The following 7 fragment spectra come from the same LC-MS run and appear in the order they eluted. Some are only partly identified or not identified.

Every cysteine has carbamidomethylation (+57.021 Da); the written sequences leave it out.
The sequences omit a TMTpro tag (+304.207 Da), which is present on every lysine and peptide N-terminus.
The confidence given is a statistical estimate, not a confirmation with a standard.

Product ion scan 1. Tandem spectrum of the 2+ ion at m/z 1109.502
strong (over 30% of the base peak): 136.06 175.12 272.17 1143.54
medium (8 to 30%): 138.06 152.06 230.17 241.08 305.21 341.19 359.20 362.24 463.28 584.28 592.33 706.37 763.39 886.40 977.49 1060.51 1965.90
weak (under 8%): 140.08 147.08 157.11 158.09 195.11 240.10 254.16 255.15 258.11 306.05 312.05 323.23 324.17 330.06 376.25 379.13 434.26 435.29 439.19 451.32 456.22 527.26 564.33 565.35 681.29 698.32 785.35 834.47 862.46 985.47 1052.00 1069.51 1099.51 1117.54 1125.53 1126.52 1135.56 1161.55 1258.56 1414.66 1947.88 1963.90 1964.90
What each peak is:
175.12	y1
272.17	y2
359.20	y3
362.24	b1
463.28	b2
592.33	b3
706.37	b4
763.39	b5
862.46	b6
977.49	b7
157.11	y1-H2O
158.09	y1-NH3
254.16	y2-H2O
255.15	y2-NH3
341.19	y3-H2O
456.22	y4-H2O
527.26	y5-H2O
584.28	y6-H2O
698.32	y7-H2O
785.35	y8-H2O
886.40	y9-H2O
985.47	y10-H2O
1143.54	y12-H3PO4
1258.56	y13-H3PO4
1414.66	y15-H3PO4
1117.54	b9-H3PO4
435.29	a2
564.33	a3
834.47	a6
1060.51	precursor-H3PO4²⁺
305.21	whole tag
Top candidate: GTENGVN(+0.98)GT(+79.97)VTSNGADSPR
Confidence: highly likely
Other contenders: GTENGVNGTVTSNGADS(+79.97)PR as its M+1 isotope, less likely

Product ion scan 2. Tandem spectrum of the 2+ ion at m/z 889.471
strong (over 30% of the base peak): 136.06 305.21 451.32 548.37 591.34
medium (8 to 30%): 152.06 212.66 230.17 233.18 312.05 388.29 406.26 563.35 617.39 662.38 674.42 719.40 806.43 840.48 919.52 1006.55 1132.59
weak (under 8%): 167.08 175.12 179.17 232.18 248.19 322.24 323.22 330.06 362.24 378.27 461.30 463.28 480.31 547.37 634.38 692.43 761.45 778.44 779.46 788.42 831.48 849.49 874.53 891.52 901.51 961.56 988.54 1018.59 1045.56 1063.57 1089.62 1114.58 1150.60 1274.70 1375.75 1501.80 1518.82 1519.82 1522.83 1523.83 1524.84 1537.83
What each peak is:
451.32	y1
548.37	y2
406.26	b1
463.28	b2
591.34	b3
662.38	b4
719.40	b5
806.43	b6
919.52	b7
1006.55	b8
1063.57	b9
617.39	y3-H3PO4
674.42	y4-H3PO4
761.45	y5-H3PO4
874.53	y6-H3PO4
961.56	y7-H3PO4
1018.59	y8-H3PO4
1089.62	y9-H3PO4
1274.70	y11-H3PO4
788.42	b6-H2O
901.51	b7-H2O
988.54	b8-H2O
1045.56	b9-H2O
1132.59	b10-H3PO4
378.27	a1
563.35	a3
634.38	a4
778.44	a6
891.52	a7
840.48	precursor-H3PO4²⁺
305.21	whole tag
Top candidate: TGQAGSLSGS(+79.97)PK
Confidence: almost certain

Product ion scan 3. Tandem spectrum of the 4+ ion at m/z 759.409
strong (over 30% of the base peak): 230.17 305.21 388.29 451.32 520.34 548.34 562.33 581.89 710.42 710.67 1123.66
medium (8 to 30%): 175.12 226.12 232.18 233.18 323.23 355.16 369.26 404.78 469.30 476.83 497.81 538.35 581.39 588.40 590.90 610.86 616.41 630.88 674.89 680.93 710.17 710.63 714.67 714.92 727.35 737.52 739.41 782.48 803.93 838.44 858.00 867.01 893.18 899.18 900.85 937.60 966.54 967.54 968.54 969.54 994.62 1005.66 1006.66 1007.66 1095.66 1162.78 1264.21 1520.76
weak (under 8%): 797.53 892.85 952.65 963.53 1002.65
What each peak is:
451.32	y1
630.88	y5²⁺
737.52	b1
369.26	b1²⁺
404.78	b2²⁺
937.60	b3
469.30	b3²⁺
994.62	b4
497.81	b4²⁺
1123.66	b5
562.33	b5²⁺
610.86	b6²⁺
674.89	b7²⁺
739.41	b8²⁺
803.93	b9²⁺
520.34	y2-H3PO4
952.65	y3-H3PO4
476.83	y3-H3PO4²⁺
1162.78	y5-H3PO4
581.89	y5-H3PO4²⁺
838.44	b10-H3PO4²⁺
1095.66	a5
226.12	int. PQ
355.16	int. EPQ
305.21	whole tag
Top candidate: KAEGEPQEES(+79.97)PLKS(+79.97)K as its M+1 isotope
Confidence: almost certain

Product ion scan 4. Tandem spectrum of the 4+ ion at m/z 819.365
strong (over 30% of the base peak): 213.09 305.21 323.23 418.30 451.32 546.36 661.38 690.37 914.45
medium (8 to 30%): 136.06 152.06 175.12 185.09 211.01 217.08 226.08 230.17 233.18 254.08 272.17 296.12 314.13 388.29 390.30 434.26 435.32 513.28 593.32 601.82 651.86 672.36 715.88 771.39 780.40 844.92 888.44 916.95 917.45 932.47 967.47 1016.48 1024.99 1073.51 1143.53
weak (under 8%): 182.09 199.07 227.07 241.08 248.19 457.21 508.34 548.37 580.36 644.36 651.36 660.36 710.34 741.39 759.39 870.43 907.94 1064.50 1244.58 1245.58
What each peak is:
175.12	y1
272.17	y2
593.32	y5
690.37	y6
418.30	b1
546.36	b2
661.38	b3
672.36	y6-H2O
759.39	y7-H3PO4
601.82	y11-H3PO4²⁺
651.36	y12-H3PO4²⁺
715.88	y13-H3PO4²⁺
780.40	y14-H3PO4²⁺
844.92	y15-H3PO4²⁺
888.44	y16-H3PO4²⁺
916.95	y17-H3PO4²⁺
967.47	y18-H3PO4²⁺
1024.99	y19-H3PO4²⁺
1073.51	y20-H3PO4²⁺
644.36	b3-NH3
932.47	b6-H3PO4
390.30	a1
185.09	int. SP
199.07	int. DT-H2O
213.09	int. DP
217.08	int. DT
296.12	int. PDT-H2O
314.13	int. PDT
305.21	whole tag
651.86	y12-H3PO4²⁺ isotope
917.45	y17-H3PO4²⁺ isotope
Top candidate: LQDS(+79.97)SDPDTGSEEEVSSRLS(+79.97)PPHSPR as its M+1 isotope
Confidence: about even
Other contenders: LQDSS(+79.97)DPDTGSEEEVSSRLS(+79.97)PPHSPR as its M+1 isotope, about even
Localization is not certain.

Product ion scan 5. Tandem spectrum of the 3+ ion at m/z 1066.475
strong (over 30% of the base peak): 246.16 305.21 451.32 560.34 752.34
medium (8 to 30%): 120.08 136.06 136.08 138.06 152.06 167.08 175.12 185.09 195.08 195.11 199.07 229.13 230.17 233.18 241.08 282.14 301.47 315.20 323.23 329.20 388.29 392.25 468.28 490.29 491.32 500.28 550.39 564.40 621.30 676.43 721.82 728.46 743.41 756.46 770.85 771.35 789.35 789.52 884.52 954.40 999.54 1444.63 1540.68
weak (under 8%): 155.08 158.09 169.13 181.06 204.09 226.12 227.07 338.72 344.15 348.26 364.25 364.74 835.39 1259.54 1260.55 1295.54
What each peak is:
175.12	y1
246.16	y2
621.30	y5
752.34	y6
954.40	y8
1259.54	y11
1540.68	y14
770.85	y14²⁺
392.25	b1
491.32	b2
158.09	y1-NH3
229.13	y2-NH3
560.34	b3-H3PO4
756.46	b5-H3PO4
884.52	b6-H3PO4
999.54	b7-H3PO4
364.25	a1
282.14	int. PPS
344.15	int. DLD
136.08	imm. Y
305.21	whole tag
771.35	y14²⁺ isotope
1260.55	y11 isotope
Top candidate: SVS(+79.97)PVQDLDDDTPPSPAHSDMPYDAR as its M+1 isotope
Confidence: almost certain

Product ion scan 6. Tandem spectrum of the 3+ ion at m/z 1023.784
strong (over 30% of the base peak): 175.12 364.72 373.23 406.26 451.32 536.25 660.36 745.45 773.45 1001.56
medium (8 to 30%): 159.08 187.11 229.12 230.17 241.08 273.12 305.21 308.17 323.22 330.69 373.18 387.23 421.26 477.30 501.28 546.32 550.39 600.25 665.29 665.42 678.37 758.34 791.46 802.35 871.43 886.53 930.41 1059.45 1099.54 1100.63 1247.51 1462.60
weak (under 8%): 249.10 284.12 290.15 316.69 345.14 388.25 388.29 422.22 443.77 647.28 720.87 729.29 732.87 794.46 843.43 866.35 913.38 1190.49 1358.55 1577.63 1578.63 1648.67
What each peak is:
175.12	y1
290.15	y2
600.25	y4
729.29	y5
866.35	y6
406.26	b1
477.30	b2
758.34	b4
871.43	b5
1099.54	b7
273.12	y2-NH3
373.18	y3-CH4SO
536.25	y4-CH4SO
665.29	y5-CH4SO
802.35	y6-CH4SO
930.41	y7-CH4SO
1059.45	y8-CH4SO
1190.49	y9-CH4SO
1247.51	y10-CH4SO
1462.60	y12-CH4SO
1577.63	y13-CH4SO
1648.67	y14-CH4SO
546.32	b3-H3PO4
660.36	b4-H3PO4
773.45	b5-H3PO4
886.53	b6-H3PO4
1001.56	b7-H3PO4
1100.63	b8-H3PO4
843.43	a5
159.08	int. SA
187.11	int. VS
229.12	int. ID
345.14	int. SAAD
305.21	whole tag
1578.63	y13-CH4SO isotope
Top candidate: TAS(+79.97)NIIDVSAADSQGMEQHEYM(+15.99)DR as its M+1 isotope
Confidence: almost certain

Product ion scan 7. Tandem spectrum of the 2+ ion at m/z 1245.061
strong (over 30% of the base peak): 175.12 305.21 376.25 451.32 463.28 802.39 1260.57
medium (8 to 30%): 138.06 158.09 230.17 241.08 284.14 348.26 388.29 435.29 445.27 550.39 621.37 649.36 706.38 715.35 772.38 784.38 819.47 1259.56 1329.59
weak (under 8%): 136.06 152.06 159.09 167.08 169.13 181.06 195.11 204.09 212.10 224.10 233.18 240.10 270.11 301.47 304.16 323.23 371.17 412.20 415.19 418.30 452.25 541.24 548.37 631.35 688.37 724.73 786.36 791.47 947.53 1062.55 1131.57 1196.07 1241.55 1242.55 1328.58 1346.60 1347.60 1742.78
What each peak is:
175.12	y1
304.16	y2
715.35	y5
802.39	y6
1259.56	y11
376.25	b1
463.28	b2
649.36	b3
706.38	b4
819.47	b5
947.53	b6
1062.55	b7
158.09	y1-NH3
415.19	y3-NH3
784.38	y6-H2O
1241.55	y11-H2O
1328.58	y12-H3PO4
445.27	b2-H2O
631.35	b3-H2O
688.37	b4-H2O
1131.57	b8-H3PO4
348.26	a1
435.29	a2
621.37	a3
791.47	a5
284.14	int. PW
371.17	int. SPW
412.20	int. PWQ
541.24	int. PWQE
159.09	imm. W
305.21	whole tag
1242.55	y11-H2O isotope
1260.57	y11 isotope
1329.59	y12-H3PO4 isotope
Top candidate: ASWGLQDS(+79.97)PGSTDSPWQER as its M+1 isotope
Confidence: almost certain

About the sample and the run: The sample derives from Mus musculus. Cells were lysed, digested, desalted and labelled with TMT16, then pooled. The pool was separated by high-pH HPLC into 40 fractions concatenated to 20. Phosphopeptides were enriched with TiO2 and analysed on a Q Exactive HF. Cleavage enzyme: trypsin. Measured on Q Exactive HF (HCD).